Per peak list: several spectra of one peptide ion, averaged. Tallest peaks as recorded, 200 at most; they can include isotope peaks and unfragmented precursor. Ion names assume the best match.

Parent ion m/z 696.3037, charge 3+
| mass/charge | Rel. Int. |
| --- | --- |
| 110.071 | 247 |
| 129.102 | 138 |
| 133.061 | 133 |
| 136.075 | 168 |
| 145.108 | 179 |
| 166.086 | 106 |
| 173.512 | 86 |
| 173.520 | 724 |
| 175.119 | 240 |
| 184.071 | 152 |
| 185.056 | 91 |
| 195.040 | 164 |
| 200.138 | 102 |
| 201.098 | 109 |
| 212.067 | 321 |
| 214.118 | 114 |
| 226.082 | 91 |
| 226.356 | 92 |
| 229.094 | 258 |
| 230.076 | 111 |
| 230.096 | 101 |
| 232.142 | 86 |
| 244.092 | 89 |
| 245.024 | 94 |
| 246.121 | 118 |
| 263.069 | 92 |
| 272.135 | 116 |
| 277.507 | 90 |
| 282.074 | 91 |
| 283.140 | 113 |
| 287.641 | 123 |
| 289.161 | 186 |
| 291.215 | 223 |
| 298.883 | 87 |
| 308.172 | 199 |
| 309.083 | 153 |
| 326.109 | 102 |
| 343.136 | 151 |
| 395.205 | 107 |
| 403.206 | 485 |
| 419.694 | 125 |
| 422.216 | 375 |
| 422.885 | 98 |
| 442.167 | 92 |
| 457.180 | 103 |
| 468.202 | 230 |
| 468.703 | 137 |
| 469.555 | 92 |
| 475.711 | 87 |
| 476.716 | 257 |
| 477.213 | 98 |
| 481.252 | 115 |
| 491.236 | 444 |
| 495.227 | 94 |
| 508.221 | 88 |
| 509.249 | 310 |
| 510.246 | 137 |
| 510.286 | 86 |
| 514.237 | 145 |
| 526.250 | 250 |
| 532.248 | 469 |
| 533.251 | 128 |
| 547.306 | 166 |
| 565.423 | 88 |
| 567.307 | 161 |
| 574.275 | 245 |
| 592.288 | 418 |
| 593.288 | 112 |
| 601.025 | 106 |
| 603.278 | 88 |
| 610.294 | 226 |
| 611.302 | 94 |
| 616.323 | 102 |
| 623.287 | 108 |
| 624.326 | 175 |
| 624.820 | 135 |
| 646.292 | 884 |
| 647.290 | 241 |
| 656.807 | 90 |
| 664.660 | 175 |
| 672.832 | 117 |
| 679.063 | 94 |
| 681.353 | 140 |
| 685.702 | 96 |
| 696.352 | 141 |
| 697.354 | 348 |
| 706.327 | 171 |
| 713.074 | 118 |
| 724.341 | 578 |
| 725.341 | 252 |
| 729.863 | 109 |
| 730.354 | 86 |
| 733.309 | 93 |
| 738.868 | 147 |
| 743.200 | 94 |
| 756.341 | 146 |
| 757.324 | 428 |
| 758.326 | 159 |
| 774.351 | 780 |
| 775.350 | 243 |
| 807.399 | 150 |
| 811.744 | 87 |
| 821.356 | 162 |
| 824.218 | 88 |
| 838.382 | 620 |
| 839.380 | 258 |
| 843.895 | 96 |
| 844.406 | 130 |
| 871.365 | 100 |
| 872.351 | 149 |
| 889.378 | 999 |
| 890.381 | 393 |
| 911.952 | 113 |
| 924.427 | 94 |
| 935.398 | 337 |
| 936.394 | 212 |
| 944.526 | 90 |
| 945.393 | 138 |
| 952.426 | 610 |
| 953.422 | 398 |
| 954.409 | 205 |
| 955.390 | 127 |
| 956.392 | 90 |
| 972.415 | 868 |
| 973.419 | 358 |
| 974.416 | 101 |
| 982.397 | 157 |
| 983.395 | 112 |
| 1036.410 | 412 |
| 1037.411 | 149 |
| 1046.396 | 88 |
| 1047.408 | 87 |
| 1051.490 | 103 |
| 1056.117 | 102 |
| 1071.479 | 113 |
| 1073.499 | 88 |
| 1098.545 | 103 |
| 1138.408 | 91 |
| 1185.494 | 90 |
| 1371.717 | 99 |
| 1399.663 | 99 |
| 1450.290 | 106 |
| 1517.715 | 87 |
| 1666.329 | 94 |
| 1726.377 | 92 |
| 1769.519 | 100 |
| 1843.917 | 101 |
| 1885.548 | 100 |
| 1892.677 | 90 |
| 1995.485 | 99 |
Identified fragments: imm Y at 136.075, cleaved tag at 145.108, y1 at 175.119, int(NN-CO) at 201.098, int(NV) at 214.118, int(NN) at 229.094, int(NN)+i at 230.096, int(DQ) at 244.092, int(M[+15.9949]D) at 263.069, y2-NH3 at 272.135, y2 at 289.161, b1 at 308.172, int(NNN) at 343.136, y3 at 403.206, b2 at 422.216, a3 at 481.252, b3-H2O at 491.236, b3 at 509.249, b3+i at 510.246, y4-H2O at 514.237, y4 at 532.248, y4+i at 533.251, b4-H2O at 592.288, b4-H2O+i at 593.288, b4 at 610.294, b4+i at 611.302, y5 at 646.292, y5+i at 647.290, a5 at 696.352, b5-H2O at 706.327, b5 at 724.341, b5+i at 725.341, y6-H2O at 756.341, y6-NH3 at 757.324, y6-NH3+i at 758.326, y6 at 774.351, y6+i at 775.350, b6-NH3 at 821.356, b6 at 838.382, b6+i at 839.380, y7-H2O at 871.365, y7-NH3 at 872.351, y7 at 889.378, y7+i at 890.381, a7 at 924.427, b7-NH3 at 935.398, b7-NH3+i at 936.394, b7 at 952.426, b7+i at 953.422, y8-CH4SO at 972.415, y8-CH4SO+i at 973.419, y8-CH4SO+2i at 974.416, y8 at 1036.410, y8+i at 1037.411, b8 at 1051.490, y9-CH4SO at 1071.479
Likeliest peptide: [+144.1021]-YNSTNNNVM[+15.9949]DQNENNR [near certain]
Mods: an iTRAQ 4-plex tag on the N-terminus and oxidation on M9 | Monoisotopic mass: 2085.8892 Da | Backbone bonds with an ion: 15 of 15

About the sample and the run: The sample under study is from Plasmodium falciparum. Tandem mass spectra were obtained by HCD.